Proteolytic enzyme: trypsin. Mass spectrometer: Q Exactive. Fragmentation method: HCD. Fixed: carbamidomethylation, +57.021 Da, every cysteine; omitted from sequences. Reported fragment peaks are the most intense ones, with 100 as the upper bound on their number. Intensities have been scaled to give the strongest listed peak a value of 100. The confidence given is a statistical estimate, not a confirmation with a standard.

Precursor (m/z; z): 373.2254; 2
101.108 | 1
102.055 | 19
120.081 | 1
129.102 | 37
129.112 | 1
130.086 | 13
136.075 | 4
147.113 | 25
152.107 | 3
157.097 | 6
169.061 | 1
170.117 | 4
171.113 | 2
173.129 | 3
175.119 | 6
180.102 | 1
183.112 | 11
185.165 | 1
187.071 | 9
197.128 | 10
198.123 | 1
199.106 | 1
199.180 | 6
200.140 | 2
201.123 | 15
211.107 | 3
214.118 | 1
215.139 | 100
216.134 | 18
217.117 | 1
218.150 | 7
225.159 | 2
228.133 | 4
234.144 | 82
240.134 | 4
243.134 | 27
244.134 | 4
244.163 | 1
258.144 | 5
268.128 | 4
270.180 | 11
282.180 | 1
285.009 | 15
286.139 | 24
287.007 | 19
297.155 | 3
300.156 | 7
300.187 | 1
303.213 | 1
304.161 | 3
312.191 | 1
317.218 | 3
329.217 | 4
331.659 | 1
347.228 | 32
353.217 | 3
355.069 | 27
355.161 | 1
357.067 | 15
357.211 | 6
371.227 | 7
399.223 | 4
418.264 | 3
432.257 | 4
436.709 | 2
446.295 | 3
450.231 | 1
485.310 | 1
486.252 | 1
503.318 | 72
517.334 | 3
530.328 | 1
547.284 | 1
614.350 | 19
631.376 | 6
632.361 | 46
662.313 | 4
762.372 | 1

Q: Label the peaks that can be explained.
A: 147.11 (y1 +K); 234.14 (y2 +S); 347.23 (y3 +I); 446.30 (y4 +V); 503.32 (y5 +G); 632.36 (y6 +E); 243.13 (b2 +LE); 300.16 (b3 +G); 399.22 (b4 +V); 129.10 (y1-H2O); 130.09 (y1-NH3); 216.13 (y2-H2O); 217.12 (y2-NH3); 329.22 (y3-H2O); 485.31 (y5-H2O); 614.35 (y6-H2O); 215.14 (a2); 371.23 (a4); 157.10 (internal-GV); 169.06 (internal-EG-H2O); 173.13 (internal-IS-CO); 183.11 (internal-IS-H2O); 187.07 (internal-EG); 201.12 (internal-IS); 268.13 (internal-EGV-H2O); 270.18 (internal-GVI); 286.14 (internal-EGV); 357.21 (internal-GVIS); 101.11 (imm(K)); 102.06 (imm(E))

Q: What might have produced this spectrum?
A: LEGVISK
Estimated confidence: 0.98
Could also be: none

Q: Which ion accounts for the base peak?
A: m/z 215.139 is labelled a2, which refers to the first 2 residues (LE), charge 1+, minus CO.